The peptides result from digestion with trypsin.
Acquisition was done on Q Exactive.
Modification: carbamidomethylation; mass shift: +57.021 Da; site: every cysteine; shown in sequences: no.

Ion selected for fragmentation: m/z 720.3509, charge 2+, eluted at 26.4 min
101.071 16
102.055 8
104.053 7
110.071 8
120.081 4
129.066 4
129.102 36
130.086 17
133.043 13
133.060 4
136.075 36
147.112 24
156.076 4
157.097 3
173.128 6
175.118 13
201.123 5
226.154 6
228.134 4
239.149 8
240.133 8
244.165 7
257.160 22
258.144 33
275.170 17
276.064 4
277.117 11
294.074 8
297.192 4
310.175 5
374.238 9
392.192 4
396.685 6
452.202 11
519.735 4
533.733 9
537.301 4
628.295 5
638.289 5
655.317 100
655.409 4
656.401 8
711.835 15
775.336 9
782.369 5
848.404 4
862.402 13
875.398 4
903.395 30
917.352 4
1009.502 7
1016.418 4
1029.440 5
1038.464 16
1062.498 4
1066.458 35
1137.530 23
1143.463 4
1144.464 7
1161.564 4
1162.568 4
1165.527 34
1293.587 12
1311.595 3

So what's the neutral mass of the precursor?
It comes to 1438.687 Da, via (m/z − 1.00728) × 2.

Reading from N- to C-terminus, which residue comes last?
It is lysine (K).

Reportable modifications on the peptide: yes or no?
Modifications to report: none.

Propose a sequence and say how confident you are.
SLRECEQYVQK (99%)

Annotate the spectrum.
101.071 imm. Q, 102.055 imm. E, 129.102 y1-H2O, 130.086 y1-NH3, 133.043 imm. C(cam), 136.075 imm. Y, 147.112 y1, 173.128 a2, 201.123 b2, 228.134 internal VQ, 257.160 y2-H2O, 258.144 y2-NH3, 275.170 y2, 374.238 y3, 452.202 b7++, 533.733 b8++, 537.301 y4, 638.289 b10-H2O++, 711.835 p-NH3++, 775.336 b6, 875.398 a7, 903.395 b7, 1038.464 a8, 1066.458 b8, 1137.530 a9, 1165.527 b9, 1293.587 b10

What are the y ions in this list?
y1, y2, y3 and y4.

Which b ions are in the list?
b2, b6, b7, b8, b9 and b10.

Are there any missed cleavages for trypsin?
Yes: after R3 (1 in all).

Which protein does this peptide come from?
cAMP-dependent protein kinase type I-alpha regulatory subunit (PRKAR1A, A0A671TZ19), residues 50 to 60.